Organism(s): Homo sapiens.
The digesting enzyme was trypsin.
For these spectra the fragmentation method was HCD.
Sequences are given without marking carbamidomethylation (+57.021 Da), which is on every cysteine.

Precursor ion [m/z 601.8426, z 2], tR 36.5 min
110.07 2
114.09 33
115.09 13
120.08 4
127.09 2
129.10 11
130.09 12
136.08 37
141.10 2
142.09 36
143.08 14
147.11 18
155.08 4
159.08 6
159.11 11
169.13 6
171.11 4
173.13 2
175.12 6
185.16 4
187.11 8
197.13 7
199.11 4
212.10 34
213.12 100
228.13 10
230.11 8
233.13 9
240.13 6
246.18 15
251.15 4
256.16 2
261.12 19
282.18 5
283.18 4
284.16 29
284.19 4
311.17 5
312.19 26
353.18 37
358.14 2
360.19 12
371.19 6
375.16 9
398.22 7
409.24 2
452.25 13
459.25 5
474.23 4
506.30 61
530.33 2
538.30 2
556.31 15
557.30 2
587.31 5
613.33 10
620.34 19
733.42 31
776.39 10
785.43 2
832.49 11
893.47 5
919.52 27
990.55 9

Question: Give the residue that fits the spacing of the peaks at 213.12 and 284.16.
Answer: The gap comes to 71.04. The residue that fits is alanine (A), residue mass 71.04.

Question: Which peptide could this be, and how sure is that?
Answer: (+42.01)-VAASVLNPYVK
Probability: 0.99

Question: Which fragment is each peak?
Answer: 114.09 (a1), 115.09 (internal AA-CO), 129.10 (y1-H2O), 130.09 (y1-NH3), 136.08 (imm Y), 142.09 (b1), 143.08 (internal AA), 147.11 (y1), 159.08 (internal AS), 159.11 (internal SV-CO), 187.11 (internal SV), 212.10 (internal NP), 213.12 (b2), 228.13 (internal LN), 230.11 (internal AAS), 233.13 (internal PY-CO), 246.18 (y2), 256.16 (a3), 261.12 (internal PY), 284.16 (b3), 353.18 (b4-H2O), 360.19 (internal PYV), 371.19 (b4), 375.16 (internal NPY), 409.24 (y3), 452.25 (b5-H2O), 474.23 (internal NPYV), 506.30 (y4), 620.34 (y5), 733.42 (y6), 832.49 (y7), 919.52 (y8), 990.55 (y9)

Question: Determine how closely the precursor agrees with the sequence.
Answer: Computed m/z 601.8426, giving 0.0 ppm error.